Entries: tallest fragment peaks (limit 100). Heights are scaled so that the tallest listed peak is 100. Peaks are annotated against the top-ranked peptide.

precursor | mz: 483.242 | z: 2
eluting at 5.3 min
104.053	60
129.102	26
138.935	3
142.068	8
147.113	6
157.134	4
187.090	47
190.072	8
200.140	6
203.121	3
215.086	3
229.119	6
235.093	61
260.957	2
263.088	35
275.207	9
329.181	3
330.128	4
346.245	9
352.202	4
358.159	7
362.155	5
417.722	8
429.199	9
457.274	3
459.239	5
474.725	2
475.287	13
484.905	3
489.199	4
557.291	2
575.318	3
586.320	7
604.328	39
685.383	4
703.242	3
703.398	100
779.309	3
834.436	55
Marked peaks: y1 +K at 147.113 | y2 +K at 275.207 | y3 +A at 346.245 | y4 +E at 475.287 | y5 +E at 604.328 | y6 +V at 703.398 | y6^2+ at 352.202 | y7 +M at 834.436 | y7^2+ at 417.722 | b2 +MM at 263.088 | b3 +V at 362.155 | y1-H2O at 129.102 | y4-H2O at 457.274 | y5-H2O at 586.320 | y6-H2O at 685.383 | a2 at 235.093 | prec-NH3^2+ at 474.725 | int AK at 200.140 | int VE at 229.119 | int EAK at 329.181 | int EEA at 330.128 | int VEE at 358.159 | int VEEA at 429.199 | int MVEE at 489.199 | M immonium at 104.053
Top hit: MMVEEAKK, 99%
Chemical formula: C40H72N10O13S2
Calculated mass: 964.4722 Da
Intensity explained: 83%
Bonds covered: 7 of 7
Source protein: Methyltetrahydrofolate cobalamin methyltransferase (CPZ25_011950, A0A4P9C8U9)
Organism: Eubacterium maltosivorans
Order taken from the database: none

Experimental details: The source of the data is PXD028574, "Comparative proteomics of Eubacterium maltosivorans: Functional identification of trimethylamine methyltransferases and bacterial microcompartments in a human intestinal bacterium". Sampled organism(s): Eubacterium maltosivorans. Sample conditions: material: cells; medium: basal medium with 2.5 g/L peptone and 2.5 g/L yeast extract; time: late exponential phase. The enzyme used for digestion was trypsin. Fragmentation was carried out by HCD, with Orbitrap Exploris 480 as the instrument.